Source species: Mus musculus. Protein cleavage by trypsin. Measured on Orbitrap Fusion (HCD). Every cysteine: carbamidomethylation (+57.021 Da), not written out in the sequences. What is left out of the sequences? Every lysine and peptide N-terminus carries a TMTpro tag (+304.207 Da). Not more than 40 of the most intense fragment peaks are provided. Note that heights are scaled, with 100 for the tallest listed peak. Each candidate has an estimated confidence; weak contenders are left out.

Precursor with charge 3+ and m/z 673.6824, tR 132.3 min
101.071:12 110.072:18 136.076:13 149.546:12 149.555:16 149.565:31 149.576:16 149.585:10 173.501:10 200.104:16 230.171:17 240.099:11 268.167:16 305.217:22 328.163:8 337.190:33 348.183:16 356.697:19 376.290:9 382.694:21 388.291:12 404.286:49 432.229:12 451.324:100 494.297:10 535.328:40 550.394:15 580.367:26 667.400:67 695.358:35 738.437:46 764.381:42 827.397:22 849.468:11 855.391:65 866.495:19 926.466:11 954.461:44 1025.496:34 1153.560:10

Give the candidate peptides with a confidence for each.
1) VMCCVAQQASEK, probability 0.99

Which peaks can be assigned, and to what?
451.32 [y1] | 667.40 [y3] | 855.39 [b4] | 404.29 [b1] | 738.44 [y4] | 954.46 [b5] | 535.33 [b2] | 695.36 [b3] | 1025.50 [b6] | 580.37 [y2] | 305.22 [cleaved tag] | 827.40 [a4] | 866.50 [y5] | 200.10 [internal AQ] | 101.07 [imm(Q)] | 926.47 [a5] | 849.47 [y5-NH3] | 1153.56 [b7] | 376.29 [a1] | 328.16 [internal AQQ]

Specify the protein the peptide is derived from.
Tubulin-specific chaperone D (Tbcd, Q8BYA0), residues 905 to 916.

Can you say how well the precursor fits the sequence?
Theoretical m/z = 673.6821, thus error = +0.5 ppm.

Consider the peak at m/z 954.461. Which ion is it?
Identity of m/z 954.461: b5 - the first 5 residues (VMCCV), charge 1+.